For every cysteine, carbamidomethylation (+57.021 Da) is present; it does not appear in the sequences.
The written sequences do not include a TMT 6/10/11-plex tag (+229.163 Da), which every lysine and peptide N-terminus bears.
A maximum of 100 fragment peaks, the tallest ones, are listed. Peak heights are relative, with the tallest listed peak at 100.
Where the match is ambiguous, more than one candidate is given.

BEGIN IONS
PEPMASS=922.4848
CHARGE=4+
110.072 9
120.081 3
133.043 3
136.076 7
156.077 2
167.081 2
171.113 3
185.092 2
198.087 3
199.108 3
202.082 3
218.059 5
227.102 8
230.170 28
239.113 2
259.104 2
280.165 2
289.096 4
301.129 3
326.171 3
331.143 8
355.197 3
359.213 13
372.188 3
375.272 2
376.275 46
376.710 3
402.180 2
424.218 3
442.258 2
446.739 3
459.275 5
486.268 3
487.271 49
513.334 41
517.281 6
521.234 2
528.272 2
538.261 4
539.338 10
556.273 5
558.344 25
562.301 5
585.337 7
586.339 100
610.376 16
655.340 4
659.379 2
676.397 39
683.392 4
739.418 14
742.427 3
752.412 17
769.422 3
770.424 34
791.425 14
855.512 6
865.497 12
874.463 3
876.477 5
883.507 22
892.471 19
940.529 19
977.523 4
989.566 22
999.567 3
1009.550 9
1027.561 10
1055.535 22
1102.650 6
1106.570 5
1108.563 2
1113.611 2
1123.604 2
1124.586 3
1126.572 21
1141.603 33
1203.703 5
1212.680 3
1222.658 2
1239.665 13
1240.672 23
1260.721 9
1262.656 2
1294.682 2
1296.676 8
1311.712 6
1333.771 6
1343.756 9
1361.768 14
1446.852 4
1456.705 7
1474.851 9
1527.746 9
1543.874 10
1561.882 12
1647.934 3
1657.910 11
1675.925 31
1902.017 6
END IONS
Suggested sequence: ATDKDITGTLSNPEVFNYGVETHEAYK, 99%
PTMs: only the fixed ones
Error: +0.5 ppm
Bond coverage: 18 of 26
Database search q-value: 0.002
From protein: Ribosyldihydronicotinamide dehydrogenase [quinone] (NQO2, P16083)
Species: Homo sapiens
Ions assigned: {"110.072": "immonium H", "120.081": "immonium F", "136.076": "immonium Y", "230.170": "whole tag", "326.171": "int(PEV)", "376.275": "y1", "517.281": "b3", "539.338": "y2", "610.376": "y3", "739.418": "y4", "876.477": "y5", "977.523": "y6", "989.566": "b5", "1102.650": "b6", "1106.570": "y7", "1203.703": "b7", "1260.721": "b8", "1262.656": "y9", "1333.771": "a9", "1343.756": "b9-H2O", "1361.768": "b9", "1446.852": "a10", "1474.851": "b10", "1543.874": "b11-H2O", "1561.882": "b11", "1647.934": "a12", "1657.910": "b12-H2O", "1675.925": "b12", "1902.017": "b14"}

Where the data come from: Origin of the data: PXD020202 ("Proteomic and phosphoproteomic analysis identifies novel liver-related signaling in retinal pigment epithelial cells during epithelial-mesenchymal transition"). The sample was taken from Homo sapiens. The sample: strain: hiPSC-derived retinal pigment epithelium (from IMR-90 fibroblast iPSCs); material: cells. Protease: trypsin. Data acquired on Q Exactive. Peaks come from MaxQuant's processed lists, in which most multiply charged fragments are given as 1+.